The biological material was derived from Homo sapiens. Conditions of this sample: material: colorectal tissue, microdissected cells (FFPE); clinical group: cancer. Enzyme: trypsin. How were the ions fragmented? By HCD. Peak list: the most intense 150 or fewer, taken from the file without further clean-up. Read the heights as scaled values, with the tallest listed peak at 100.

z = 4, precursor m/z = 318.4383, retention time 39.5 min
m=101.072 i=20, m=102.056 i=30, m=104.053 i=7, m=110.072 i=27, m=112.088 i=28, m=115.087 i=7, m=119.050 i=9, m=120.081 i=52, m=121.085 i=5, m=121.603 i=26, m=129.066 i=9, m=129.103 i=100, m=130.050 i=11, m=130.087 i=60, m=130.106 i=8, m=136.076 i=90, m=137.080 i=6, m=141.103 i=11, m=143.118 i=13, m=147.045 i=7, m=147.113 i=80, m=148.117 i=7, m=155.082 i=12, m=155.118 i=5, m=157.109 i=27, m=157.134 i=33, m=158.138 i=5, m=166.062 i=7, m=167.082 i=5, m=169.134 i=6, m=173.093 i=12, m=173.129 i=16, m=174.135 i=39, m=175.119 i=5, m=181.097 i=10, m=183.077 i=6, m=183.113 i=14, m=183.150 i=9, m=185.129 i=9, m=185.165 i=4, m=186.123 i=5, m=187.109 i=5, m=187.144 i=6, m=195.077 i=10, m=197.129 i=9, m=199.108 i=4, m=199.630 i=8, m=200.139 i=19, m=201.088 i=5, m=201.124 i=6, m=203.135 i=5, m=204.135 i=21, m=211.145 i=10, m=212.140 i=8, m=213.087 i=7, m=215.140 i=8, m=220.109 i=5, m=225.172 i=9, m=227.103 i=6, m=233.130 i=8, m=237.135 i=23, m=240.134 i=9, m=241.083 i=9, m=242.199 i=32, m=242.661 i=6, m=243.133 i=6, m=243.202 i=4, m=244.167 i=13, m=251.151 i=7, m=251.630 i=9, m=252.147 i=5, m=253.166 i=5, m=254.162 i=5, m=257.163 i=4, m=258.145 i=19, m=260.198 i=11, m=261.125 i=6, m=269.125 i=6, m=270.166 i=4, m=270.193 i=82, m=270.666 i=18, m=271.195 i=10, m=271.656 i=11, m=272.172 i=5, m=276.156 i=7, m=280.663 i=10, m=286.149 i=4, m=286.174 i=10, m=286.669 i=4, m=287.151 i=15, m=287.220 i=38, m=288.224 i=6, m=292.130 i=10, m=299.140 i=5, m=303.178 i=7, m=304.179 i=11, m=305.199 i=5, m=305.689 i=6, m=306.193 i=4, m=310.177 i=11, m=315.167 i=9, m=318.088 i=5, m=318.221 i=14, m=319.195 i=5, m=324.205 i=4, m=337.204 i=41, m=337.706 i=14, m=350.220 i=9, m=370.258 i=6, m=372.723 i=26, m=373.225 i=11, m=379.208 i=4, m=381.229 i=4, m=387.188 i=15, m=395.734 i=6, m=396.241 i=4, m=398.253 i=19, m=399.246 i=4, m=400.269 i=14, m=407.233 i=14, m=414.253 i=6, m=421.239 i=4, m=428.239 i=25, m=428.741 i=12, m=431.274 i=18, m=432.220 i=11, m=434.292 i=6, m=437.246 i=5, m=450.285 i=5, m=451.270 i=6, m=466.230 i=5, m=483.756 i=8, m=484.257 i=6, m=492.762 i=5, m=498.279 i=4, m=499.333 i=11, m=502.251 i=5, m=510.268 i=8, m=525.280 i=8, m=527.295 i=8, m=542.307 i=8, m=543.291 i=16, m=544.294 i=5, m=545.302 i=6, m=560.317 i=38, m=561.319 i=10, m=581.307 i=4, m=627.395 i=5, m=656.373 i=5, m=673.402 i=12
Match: RLQEALERQK
Estimated confidence: 0.99
PTMs: none | Molecular formula: C53H95N19O17 | Calculated mass: 1269.7153 Da | Error: +6.9 ppm | Cleavages seen: 7 of 9 | From protein: Caldesmon (CALD1, Q05682) | Measured neutral mass: 1269.724 Da
Assigned peaks:
147.11,y1
431.27,y3
560.32,y4
280.66,y4 2+
673.40,y5
337.20,y5 2+
372.72,y6 2+
437.25,y7 2+
270.19,b2
398.25,b3
199.63,b3 2+
527.30,b4
129.10,y1-H2O
130.09,y1-NH3
257.16,y2-H2O
258.15,y2-NH3
542.31,y4-H2O
543.29,y4-NH3
271.66,y4-H2O 2+
656.37,y5-NH3
428.24,y7-H2O 2+
492.76,y8-NH3 2+
253.17,b2-NH3
381.23,b3-NH3
510.27,b4-NH3
581.31,b5-NH3
242.20,a2
370.26,a3
101.07,imm. Q
102.06,imm. E
112.09,imm. R-NH3
130.11,y1-H2O iso1
148.12,y1 iso1
243.20,a2 iso1
271.20,b2 iso1
337.71,y5 2+ iso1
373.23,y6 2+ iso1
428.74,y7-H2O 2+ iso1
544.29,y4-NH3 iso1
561.32,y4 iso1